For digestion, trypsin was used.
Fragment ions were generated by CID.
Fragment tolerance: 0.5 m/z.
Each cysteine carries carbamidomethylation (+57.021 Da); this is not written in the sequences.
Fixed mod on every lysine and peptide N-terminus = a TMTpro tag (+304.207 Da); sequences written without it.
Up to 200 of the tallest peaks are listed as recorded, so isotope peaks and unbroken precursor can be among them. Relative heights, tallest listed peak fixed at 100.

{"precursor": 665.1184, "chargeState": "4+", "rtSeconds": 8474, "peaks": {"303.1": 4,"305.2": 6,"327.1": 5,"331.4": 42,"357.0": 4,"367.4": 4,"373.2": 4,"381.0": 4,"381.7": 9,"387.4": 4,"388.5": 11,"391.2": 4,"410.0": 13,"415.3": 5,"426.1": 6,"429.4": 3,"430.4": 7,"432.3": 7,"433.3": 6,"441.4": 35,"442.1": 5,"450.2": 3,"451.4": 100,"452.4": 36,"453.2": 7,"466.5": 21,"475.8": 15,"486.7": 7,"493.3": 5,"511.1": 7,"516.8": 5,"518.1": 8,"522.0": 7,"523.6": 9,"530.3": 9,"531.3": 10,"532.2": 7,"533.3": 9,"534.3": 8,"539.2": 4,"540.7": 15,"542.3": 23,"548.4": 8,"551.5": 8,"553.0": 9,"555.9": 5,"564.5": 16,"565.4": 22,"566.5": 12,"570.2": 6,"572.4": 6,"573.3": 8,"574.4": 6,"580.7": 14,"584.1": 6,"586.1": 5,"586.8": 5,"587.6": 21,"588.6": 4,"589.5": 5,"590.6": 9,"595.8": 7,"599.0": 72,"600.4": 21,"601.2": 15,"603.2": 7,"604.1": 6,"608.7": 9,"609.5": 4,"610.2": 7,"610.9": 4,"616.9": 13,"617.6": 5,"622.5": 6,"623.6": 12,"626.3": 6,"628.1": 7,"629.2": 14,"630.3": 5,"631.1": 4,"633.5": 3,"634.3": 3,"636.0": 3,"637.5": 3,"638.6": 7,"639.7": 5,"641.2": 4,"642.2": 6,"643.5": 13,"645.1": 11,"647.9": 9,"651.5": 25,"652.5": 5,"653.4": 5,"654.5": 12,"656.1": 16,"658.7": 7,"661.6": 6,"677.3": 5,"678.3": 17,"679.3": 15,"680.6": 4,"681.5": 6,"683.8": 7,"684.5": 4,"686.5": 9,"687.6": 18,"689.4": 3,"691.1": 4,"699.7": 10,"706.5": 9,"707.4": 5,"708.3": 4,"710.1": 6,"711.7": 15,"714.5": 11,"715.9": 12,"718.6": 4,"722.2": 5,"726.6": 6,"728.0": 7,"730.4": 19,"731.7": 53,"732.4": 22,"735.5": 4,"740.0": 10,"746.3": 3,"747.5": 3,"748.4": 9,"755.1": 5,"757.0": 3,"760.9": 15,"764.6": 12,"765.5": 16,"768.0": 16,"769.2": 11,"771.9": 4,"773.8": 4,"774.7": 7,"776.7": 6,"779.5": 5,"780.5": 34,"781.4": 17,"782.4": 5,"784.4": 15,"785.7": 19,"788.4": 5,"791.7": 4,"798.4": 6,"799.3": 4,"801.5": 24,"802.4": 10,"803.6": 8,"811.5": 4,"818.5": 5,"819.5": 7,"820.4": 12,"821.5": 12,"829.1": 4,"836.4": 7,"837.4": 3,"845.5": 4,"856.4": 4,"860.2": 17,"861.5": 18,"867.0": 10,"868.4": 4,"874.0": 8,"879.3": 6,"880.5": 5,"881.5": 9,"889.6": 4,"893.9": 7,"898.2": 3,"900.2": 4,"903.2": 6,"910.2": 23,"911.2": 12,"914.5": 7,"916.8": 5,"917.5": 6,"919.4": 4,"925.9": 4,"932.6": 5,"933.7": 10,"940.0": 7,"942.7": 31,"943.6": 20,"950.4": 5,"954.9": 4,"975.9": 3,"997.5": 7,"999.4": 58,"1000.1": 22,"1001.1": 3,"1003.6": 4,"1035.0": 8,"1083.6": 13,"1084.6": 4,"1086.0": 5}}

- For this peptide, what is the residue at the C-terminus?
  It is lysine (K).

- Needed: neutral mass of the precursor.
  Mass (neutral) 2656.444 Da, computed as (m/z − 1.00728) × 4.

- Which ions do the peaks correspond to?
  y(1) at 451.4; y(2) at 564.5; y(3)++ at 331.4; y(10)++ at 731.7; b(4) at 780.5; b(5) at 881.5; b(5)++ at 441.4; b(7) at 1083.6; b(8)++ at 599.0; b(14)++ at 942.7; b(15)++ at 999.4; y(1) isotope at 452.4; b(4) isotope at 781.4; b(7) isotope at 1084.6

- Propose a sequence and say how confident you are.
  ECSVTSDLDFPTQVIPLK, high, 99%

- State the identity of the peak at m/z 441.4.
  The signal at m/z 441.4 corresponds to b(5)++, namely the first 5 residues (ECSVT), charge 2+.

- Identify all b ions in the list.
  b4, b5, b7, b8, b14 and b15.